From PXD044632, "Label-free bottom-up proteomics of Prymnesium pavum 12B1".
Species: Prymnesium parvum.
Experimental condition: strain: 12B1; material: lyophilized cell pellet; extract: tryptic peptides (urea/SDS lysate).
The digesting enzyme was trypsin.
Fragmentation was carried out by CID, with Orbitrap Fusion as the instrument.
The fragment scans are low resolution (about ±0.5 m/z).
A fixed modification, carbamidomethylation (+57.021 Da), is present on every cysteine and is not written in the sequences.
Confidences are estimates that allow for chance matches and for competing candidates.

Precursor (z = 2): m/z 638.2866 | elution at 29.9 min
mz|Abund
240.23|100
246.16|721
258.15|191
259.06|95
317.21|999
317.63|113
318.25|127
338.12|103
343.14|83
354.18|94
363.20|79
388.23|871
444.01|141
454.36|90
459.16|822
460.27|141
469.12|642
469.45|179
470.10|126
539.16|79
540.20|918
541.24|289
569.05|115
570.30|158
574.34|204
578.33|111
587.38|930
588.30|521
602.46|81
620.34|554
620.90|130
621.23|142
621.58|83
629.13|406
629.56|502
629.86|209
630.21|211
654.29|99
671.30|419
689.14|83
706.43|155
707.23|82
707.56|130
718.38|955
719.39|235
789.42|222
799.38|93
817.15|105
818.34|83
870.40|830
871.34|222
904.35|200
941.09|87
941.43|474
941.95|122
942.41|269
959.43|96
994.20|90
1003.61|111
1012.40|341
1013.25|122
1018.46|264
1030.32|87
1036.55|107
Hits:
* EQNDAMQAAAAR | very high, 99%
Modified residues: none
Chemical formula: C49H82N18O20S
Theoretical neutral mass: 1274.5673 Da
Error: -6.8 ppm
Intensity explained: 59%
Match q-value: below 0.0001
Organism: Prymnesium parvum
Precursor neutral mass: 1274.559 Da
Peak annotations: 317.21 (y3); 718.38 (y7); 587.38 (y6); 540.20 (b5-H2O); 388.23 (y4); 459.16 (y5 or a4); 246.16 (y2); 469.12 (b4-H2O); 629.56 (prec-H2O²⁺); 941.43 (b9-H2O); 671.30 (b6-H2O); 1012.40 (b10-H2O); 1018.46 (y10); 719.39 (y7 iso1); 789.42 (y8); 904.35 (y9); 258.15 (b2); 570.30 (y6-NH3); 1013.25 (b10-H2O iso1); 959.43 (b9); 354.18 (b3-H2O); 799.38 (b7-H2O)